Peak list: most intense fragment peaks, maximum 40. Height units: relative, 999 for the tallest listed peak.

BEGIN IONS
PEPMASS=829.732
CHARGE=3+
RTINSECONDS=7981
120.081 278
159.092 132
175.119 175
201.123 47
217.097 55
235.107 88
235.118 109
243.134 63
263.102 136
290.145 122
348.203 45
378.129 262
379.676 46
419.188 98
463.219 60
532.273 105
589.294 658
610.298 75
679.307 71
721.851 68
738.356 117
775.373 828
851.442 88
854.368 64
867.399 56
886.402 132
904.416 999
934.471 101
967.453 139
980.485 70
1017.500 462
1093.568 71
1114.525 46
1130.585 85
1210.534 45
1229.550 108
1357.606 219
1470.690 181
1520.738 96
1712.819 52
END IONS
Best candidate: FDDIEPHIFDQLIEWGLEDR (99%)
PTMs: none
Monoisotopic mass: 2486.1754 Da
Matched intensity: 92%
Bonds covered: 16 of 19
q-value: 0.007
Neutral mass: 2486.174 Da
Order taken from the database: F1-D2, I4-E5, P6-H7
Labelled peaks: 120.08 is imm F, 159.09 is imm W, 175.12 is y1, 235.11 is a2, 235.12 is internal PH, 243.13 is internal IE, 263.10 is b2, 290.15 is y2, 348.20 is internal PHI, 378.13 is b3, 379.68 is y6-NH3^2+, 419.19 is y3, 532.27 is y4, 589.29 is y5, 610.30 is internal PHIFD, 679.31 is b11^2+, 738.36 is internal PHIFDQ, 775.37 is y6, 854.37 is b7, 886.40 is y7-H2O, 904.42 is y7, 934.47 is y15^2+, 967.45 is b8, 1017.50 is y8, 1114.53 is b9, 1130.59 is y9, 1229.55 is b10, 1357.61 is b11, 1470.69 is b12, 1520.74 is y12, 1712.82 is b14

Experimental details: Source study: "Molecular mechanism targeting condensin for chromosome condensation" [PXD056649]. organism=Saccharomyces cerevisiae. The proteins underwent trypsin digestion. Run on Orbitrap Fusion Lumos.